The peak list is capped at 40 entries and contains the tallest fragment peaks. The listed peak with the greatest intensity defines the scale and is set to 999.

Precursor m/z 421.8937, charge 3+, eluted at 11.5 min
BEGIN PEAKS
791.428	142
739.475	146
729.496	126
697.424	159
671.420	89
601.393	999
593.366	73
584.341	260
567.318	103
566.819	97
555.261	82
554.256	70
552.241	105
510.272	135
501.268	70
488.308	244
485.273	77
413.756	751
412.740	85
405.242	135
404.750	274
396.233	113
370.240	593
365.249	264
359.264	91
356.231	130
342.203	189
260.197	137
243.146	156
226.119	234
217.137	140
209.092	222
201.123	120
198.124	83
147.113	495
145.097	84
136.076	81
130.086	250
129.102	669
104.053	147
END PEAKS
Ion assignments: 104.05 [immonium M]; 129.10 [y1-H2O]; 130.09 [y1-NH3]; 147.11 [y1]; 217.14 [a2]; 501.27 [y9-H2O++]; 510.27 [y9++]; 566.82 [y10++]; 567.32 [y10++ isotope]; 791.43 [y7]
What it could be:
1. MIDISEKDGKK	90%
Mass error: +4.1 ppm; Matched intensity: 27%; Bonds covered: 4 of 10; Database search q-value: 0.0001; Protein match: Peptidase M14 carboxypeptidase A (Celly_0567, F0RAK9); Neutral mass: 1262.659 Da; Order not shown by the fragments: D3-I4, S5-K10
Looks chimeric with: NKIEVIK, 2+, precursor 422.27. Ions: 243.15 [b2]; 260.20 [y2]; 356.23 [b3]; 359.26 [y3]; 485.27 [b4]; 488.31 [y4]; 584.34 [b5]; 601.39 [y5]; 697.42 [b6]

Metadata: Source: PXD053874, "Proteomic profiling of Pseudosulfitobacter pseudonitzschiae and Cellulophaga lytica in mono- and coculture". Species listed for the study: Cellulophaga lytica and Pseudosulfitobacter pseudonitzschiae. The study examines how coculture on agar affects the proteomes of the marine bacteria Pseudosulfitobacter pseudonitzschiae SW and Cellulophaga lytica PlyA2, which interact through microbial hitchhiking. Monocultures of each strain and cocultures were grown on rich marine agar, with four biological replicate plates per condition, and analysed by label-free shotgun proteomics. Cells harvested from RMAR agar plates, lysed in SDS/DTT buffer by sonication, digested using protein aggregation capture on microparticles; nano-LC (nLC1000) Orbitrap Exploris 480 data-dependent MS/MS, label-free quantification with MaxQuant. Experimental condition: material: cells from agar colonies; medium: RMAR agar (1.2% agar). The protein sample was treated with trypsin for digestion. Mass spectrometer Orbitrap Exploris 480, fragmentation HCD.